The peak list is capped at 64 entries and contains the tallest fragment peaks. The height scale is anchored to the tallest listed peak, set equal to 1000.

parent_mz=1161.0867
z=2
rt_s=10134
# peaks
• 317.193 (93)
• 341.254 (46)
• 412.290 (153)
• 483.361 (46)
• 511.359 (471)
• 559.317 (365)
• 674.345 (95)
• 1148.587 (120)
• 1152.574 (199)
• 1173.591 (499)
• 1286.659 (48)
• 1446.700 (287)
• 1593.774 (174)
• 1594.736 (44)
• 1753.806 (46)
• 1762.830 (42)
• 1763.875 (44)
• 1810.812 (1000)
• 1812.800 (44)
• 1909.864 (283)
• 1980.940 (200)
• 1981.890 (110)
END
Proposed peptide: KLVAVGC[Carbamidomethyl]FC[Carbamidomethyl]IGTNQVDLEAAR
Certainty: almost certain
Other candidates: none close
Molecular formula: C99H165N29O31S2; Mass error: -3.4 ppm; Intensity explained: 95%; Bonds covered: 11 of 20; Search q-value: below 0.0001; From protein: D-3-phosphoglycerate dehydrogenase (serA, Q88CM5); Species: Pseudomonas putida; Observed mass: 2320.159 Da; Residues the ladder does not order: K1-V3, G11-V15, L17-E18, A19-R21
Peaks accounted for:
317.193 y3+
341.254 b3+
412.290 b4+
483.361 a5+
511.359 b5+
559.317 y5+
674.345 y6+
1148.587 b10+
1152.574 precursor-NH3++
1173.591 y11+
1286.659 y12+
1446.700 y13+
1593.774 y14+
1753.806 y15+
1762.830 b16+
1810.812 y16+
1909.864 y17+
1980.940 y18+

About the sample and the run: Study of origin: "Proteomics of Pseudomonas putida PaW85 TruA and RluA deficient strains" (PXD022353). Origin (species): Pseudomonas putida KT2440. Experimental condition: strain: PaW85 (KT2440 isogenic); material: whole cells; genotype: wild type; medium: M9 glucose + casamino acids; time: mid-log phase. Digestion was done with trypsin. Spectrometer: LTQ Orbitrap XL.